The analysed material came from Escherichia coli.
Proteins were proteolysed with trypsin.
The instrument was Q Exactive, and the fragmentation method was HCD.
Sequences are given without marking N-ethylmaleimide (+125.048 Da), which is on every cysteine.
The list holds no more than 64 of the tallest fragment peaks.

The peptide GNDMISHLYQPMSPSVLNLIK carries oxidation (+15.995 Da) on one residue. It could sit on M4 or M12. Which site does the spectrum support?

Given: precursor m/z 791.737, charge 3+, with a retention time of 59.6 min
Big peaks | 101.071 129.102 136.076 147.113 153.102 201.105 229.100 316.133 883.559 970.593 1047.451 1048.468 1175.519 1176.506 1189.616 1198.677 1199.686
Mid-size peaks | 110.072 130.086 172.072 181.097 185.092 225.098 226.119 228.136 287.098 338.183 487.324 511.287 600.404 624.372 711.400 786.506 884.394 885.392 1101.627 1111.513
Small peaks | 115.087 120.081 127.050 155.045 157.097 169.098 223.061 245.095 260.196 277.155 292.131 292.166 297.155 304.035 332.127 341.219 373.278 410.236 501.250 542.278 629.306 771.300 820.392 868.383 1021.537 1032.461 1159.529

Site: M4. Peptide: GNDM[Oxidation]ISHLYQPMSPSVLNLIK. The ions b9 at 1047.451, b10 at 1175.519 and y11 at 1198.677 fit M4 and not M12.

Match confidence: confident
Assignments: {"imm. Q": 101.071, "imm. H": 110.072, "y1-H2O": 129.102, "y1-NH3": 130.086, "imm. Y": 136.076, "y1": 147.113, "b2-NH3": 155.045, "int. SP-CO": 157.097, "b2": 172.072, "int. SP": 185.092, "int. PM-CO": 201.105, "int. SH": 225.098, "int. QP": 226.119, "int. LN": 228.136, "int. PM": 229.100, "y2": 260.196, "int. LY": 277.155, "b3": 287.098, "int. PMS": 316.133, "int. ISH": 338.183, "int. LNL": 341.219, "y3": 373.278, "y4": 487.324, "int. PSVLN": 511.287, "y5": 600.404, "int. PSVLNL": 624.372, "b7": 771.300, "y7": 786.506, "b8-CH4SO": 820.392, "y8": 883.559, "b8": 884.394, "y9": 970.593, "b9": 1047.451, "y10": 1101.627, "b10-CH4SO": 1111.513, "b10": 1175.519, "y11": 1198.677, "y11 M+1": 1199.686}